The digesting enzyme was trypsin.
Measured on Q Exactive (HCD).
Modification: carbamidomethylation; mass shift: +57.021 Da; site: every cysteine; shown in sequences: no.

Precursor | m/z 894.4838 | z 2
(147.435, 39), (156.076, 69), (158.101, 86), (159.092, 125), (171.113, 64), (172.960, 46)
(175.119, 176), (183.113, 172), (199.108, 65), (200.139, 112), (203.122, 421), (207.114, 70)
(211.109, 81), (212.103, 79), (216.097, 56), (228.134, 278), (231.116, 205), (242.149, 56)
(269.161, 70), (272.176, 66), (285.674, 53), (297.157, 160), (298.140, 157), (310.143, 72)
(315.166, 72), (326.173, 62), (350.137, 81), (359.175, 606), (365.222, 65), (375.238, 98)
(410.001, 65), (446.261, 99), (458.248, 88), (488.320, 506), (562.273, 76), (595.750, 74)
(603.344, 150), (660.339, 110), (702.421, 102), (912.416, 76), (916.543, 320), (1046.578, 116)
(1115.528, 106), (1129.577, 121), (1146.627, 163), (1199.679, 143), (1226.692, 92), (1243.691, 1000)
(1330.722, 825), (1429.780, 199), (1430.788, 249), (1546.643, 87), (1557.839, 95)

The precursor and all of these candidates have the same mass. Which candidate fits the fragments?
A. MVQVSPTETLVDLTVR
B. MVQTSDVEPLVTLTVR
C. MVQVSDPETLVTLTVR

MVQVSPTETLVDLTVR, choice A.

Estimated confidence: very strong, 99%
Marked peaks: y1 175.119 | y3 375.238 | y4 488.320 | y5 603.344 | y6 702.421 | y8 916.543 | y10 1146.627 | y11 1243.691 | y12 1330.722 | y13 1429.780 | y14 1557.839 | b2 231.116 | b3 359.175 | b4 458.248 | a2 203.122 | int PT-CO 171.113 | int PT 199.108 | int VQ-CO 200.139 | int VQ 228.134 | int QVS-H2O 297.157 | int QVS 315.166 | y13 13C 1430.788